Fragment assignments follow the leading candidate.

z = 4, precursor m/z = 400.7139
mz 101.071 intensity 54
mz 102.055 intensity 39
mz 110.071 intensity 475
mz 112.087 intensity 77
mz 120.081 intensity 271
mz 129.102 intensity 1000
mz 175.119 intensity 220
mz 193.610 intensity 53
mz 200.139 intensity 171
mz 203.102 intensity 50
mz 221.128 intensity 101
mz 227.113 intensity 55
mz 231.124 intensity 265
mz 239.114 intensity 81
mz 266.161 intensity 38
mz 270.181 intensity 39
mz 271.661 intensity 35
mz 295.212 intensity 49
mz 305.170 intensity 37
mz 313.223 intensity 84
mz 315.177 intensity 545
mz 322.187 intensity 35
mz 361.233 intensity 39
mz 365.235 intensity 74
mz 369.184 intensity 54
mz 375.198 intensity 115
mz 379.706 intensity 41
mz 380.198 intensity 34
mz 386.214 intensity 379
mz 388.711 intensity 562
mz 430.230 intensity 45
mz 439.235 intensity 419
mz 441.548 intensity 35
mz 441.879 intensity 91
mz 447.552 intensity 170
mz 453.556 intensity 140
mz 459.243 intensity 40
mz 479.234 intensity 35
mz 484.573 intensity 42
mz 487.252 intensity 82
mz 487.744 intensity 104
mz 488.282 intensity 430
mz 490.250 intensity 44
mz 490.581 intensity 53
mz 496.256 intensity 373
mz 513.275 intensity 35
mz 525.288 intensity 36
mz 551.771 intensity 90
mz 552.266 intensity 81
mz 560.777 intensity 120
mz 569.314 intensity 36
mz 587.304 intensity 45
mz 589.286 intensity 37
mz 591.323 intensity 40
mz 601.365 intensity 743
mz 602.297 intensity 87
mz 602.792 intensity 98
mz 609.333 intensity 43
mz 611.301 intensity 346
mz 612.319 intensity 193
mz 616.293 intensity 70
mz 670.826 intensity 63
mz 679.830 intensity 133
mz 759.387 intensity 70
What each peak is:
| m/z | ion |
|---|---|
| 102.055 | E immonium |
| 110.071 | H immonium |
| 112.087 | R-NH3 immonium |
| 120.081 | F immonium |
| 175.119 | y1+ |
| 193.610 | y4++ |
| 239.114 | internal-HT |
| 266.161 | internal-KH |
| 271.661 | y5++ |
| 305.170 | b5++ |
| 315.177 | y6++ |
| 361.233 | b3-H2O+ |
| 369.184 | y4-NH3+ |
| 379.706 | y7-H2O++ |
| 380.198 | y7-NH3++ |
| 386.214 | y4+ |
| 388.711 | y7++ |
| 430.230 | y8-H2O++ |
| 439.235 | y8++ |
| 453.556 | y12+++ |
| 487.252 | y9-H2O++ |
| 487.744 | y9-NH3++ |
| 496.256 | y9++ |
| 525.288 | y5-NH3+ |
| 551.771 | y10-H2O++ |
| 552.266 | y10-NH3++ |
| 560.777 | y10++ |
| 591.323 | b5-H2O+ |
| 602.297 | y11-H2O++ |
| 602.792 | y11-NH3++ |
| 609.333 | b5+ |
| 611.301 | y11++ |
| 612.319 | y6-NH3+ |
| 670.826 | y12-H2O++ |
| 679.830 | y12++ |
| 759.387 | y7-NH3+ |
Peptide call: LKHTENTFSRPGGR
Assignment confidence: 99%
Alternative assignments: nothing close
Formula: C68H110N24O21
Backbone bonds with an ion: 10 of 13
Source protein: Caldesmon (CALD1, Q05682)
Organism: Homo sapiens
Observed mass: 1598.826 Da
Residues the ladder does not order: L1-K2, P11-G13

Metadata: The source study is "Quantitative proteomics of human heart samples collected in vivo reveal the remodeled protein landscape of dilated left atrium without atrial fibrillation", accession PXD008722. Source species: Homo sapiens. Conditions of this sample: material: right atrium biopsy; clinical group: mitral valve regurgitation; fraction: 11. Protease used: trypsin. MS instrument: Q Exactive | fragmentation: HCD.